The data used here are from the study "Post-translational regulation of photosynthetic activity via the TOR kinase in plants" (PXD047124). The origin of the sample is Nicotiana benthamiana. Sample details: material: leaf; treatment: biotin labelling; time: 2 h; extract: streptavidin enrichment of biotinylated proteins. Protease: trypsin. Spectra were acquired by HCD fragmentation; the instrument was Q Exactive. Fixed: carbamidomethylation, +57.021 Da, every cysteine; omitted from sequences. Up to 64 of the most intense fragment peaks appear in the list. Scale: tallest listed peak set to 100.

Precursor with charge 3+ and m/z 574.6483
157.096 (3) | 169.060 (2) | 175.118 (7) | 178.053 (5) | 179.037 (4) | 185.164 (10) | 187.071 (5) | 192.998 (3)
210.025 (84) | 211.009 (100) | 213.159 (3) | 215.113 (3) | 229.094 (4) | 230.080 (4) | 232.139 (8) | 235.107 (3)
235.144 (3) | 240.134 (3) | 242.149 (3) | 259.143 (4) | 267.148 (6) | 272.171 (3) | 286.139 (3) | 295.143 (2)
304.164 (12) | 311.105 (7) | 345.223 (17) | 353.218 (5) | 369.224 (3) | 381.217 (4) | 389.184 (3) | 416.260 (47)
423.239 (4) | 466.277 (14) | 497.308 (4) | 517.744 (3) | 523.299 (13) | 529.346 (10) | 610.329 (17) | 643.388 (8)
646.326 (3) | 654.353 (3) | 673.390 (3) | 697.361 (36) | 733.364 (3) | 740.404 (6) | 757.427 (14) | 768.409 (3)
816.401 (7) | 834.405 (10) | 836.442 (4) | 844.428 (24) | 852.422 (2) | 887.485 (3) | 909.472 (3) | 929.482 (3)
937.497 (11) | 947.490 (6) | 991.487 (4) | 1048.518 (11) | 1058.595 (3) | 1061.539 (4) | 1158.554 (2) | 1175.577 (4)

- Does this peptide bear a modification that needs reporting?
  No, nothing to report.

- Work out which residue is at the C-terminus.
  Arginine, written R.

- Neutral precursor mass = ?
  (m/z − 1.00728) × 3 = 1720.923 Da.

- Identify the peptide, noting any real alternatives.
  EGVIQHSTINNLAIGR
Confidence: very high
Alternatives: none

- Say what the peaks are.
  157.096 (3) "unassigned" | 169.060 (2) "b2-H2O" | 175.118 (7) "y1" | 178.053 (5) "unassigned" | 179.037 (4) "unassigned" | 185.164 (10) "unassigned" | 187.071 (5) "b2" | 192.998 (3) "unassigned"
210.025 (84) "unassigned" | 211.009 (100) "unassigned" | 213.159 (3) "unassigned" | 215.113 (3) "y2-NH3" | 229.094 (4) "unassigned" | 230.080 (4) "unassigned" | 232.139 (8) "y2" | 235.107 (3) "unassigned"
235.144 (3) "unassigned" | 240.134 (3) "unassigned" | 242.149 (3) "AIG internal" | 259.143 (4) "unassigned" | 267.148 (6) "unassigned" | 272.171 (3) "unassigned" | 286.139 (3) "b3" | 295.143 (2) "unassigned"
304.164 (12) "unassigned" | 311.105 (7) "unassigned" | 345.223 (17) "y3" | 353.218 (5) "unassigned" | 369.224 (3) "unassigned" | 381.217 (4) "b4-H2O" | 389.184 (3) "unassigned" | 416.260 (47) "y4"
423.239 (4) "unassigned" | 466.277 (14) "unassigned" | 497.308 (4) "unassigned" | 517.744 (3) "unassigned" | 523.299 (13) "unassigned" | 529.346 (10) "y5" | 610.329 (17) "unassigned" | 643.388 (8) "y6"
646.326 (3) "b6-H2O" | 654.353 (3) "unassigned" | 673.390 (3) "unassigned" | 697.361 (36) "unassigned" | 733.364 (3) "b7-H2O" | 740.404 (6) "y7-NH3" | 757.427 (14) "y7" | 768.409 (3) "unassigned"
816.401 (7) "unassigned" | 834.405 (10) "b8-H2O" | 836.442 (4) "unassigned" | 844.428 (24) "unassigned" | 852.422 (2) "b8" | 887.485 (3) "unassigned" | 909.472 (3) "unassigned" | 929.482 (3) "unassigned"
937.497 (11) "unassigned" | 947.490 (6) "b9-H2O" | 991.487 (4) "unassigned" | 1048.518 (11) "unassigned" | 1058.595 (3) "y10" | 1061.539 (4) "b10-H2O" | 1158.554 (2) "unassigned" | 1175.577 (4) "b11-H2O"
Likely also present: VGFFSSGPPPR (2+, m/z 574.30): b2 157.096, y2 272.171, b3 304.164, y3 369.224, y4 466.277, y5 523.299, y6 610.329, y7 697.361, y8 844.428, y10 1048.518